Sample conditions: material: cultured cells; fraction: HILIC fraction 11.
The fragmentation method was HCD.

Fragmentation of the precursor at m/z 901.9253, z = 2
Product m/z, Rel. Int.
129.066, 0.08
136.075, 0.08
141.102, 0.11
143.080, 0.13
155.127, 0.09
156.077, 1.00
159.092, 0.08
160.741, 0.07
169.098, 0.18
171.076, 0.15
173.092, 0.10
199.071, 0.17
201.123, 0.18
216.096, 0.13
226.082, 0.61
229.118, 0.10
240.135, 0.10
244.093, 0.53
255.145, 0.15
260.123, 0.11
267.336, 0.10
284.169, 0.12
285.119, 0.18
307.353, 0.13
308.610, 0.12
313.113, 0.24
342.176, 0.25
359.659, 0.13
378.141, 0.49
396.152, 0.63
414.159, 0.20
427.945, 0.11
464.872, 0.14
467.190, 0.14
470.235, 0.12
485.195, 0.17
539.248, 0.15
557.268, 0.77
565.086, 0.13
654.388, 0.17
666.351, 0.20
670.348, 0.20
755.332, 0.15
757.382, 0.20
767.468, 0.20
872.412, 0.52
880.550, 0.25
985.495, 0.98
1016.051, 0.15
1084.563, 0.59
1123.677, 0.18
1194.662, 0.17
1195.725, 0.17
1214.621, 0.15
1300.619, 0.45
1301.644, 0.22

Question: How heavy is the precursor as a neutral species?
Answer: It is 1801.836 Da, since (m/z − 1.00728) × 2 gives that value.

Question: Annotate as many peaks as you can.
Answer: 156.077 y1, 255.145 y2, 342.176 y3, 470.235 y4, 557.268 y5, 670.348 y6, 757.382 y7, 872.412 y8, 985.495 y9, 1084.563 y10, 244.093 b2, 226.082 b2-H2O, 313.113 b3-H2O, 414.159 b4-H2O, 485.195 b5-H2O, 216.096 a2, 173.092 internal TA, 201.123 internal SL, 229.118 internal EV, 260.123 internal STA

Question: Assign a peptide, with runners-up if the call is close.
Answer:
- ENSTASEVLDSLSQSVH (99%)